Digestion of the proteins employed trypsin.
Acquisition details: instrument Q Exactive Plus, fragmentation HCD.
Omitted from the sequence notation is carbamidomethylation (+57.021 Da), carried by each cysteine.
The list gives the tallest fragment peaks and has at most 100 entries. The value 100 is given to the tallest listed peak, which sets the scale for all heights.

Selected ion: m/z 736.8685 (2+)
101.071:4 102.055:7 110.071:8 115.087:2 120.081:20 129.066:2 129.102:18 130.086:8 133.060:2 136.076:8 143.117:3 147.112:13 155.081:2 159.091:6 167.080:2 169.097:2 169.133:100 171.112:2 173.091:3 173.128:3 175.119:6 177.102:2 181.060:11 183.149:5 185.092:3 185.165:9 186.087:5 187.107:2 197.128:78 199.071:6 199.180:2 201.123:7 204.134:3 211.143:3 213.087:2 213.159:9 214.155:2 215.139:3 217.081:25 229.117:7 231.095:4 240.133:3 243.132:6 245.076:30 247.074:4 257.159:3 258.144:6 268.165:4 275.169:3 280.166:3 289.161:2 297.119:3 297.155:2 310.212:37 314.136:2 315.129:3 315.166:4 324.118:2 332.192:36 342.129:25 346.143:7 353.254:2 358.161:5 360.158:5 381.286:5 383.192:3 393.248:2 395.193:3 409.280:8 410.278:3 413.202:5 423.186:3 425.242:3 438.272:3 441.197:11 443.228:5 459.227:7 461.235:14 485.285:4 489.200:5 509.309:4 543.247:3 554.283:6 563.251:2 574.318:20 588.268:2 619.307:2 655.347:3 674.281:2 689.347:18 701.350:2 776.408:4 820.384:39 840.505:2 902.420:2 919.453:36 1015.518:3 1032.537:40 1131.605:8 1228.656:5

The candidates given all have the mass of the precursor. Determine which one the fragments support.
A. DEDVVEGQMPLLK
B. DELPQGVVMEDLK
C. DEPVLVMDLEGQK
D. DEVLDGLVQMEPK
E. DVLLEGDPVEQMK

C.

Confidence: firm
Labelled peaks:
147.112,y1
275.169,y2
332.192,y3
461.235,y4
574.318,y5
689.347,y6
820.384,y7
919.453,y8
1032.537,y9
1131.605,y10
1228.656,y11
245.076,b2
342.129,b3
441.197,b4
554.283,b5
129.102,y1-H2O
130.086,y1-NH3
257.159,y2-H2O
258.144,y2-NH3
315.166,y3-NH3
443.228,y4-H2O
902.420,y8-NH3
1015.518,y9-NH3
324.118,b3-H2O
423.186,b4-H2O
217.081,a2
314.136,a3
413.202,a4
169.133,internal PV-CO
185.165,internal VL-CO
186.087,internal GQ
197.128,internal PV
201.123,internal DL-CO
213.159,internal VL
215.139,internal LE-CO
229.117,internal DL
243.132,internal LE
247.074,internal MD
297.119,internal EGQ-H2O
310.212,internal PVL
315.129,internal EGQ
346.143,internal VMD
358.161,internal DLE
360.158,internal MDL
409.280,internal PVLV
459.227,internal LVMD
489.200,internal MDLE
655.347,internal PVLVMD
101.071,immonium Q
102.055,immonium E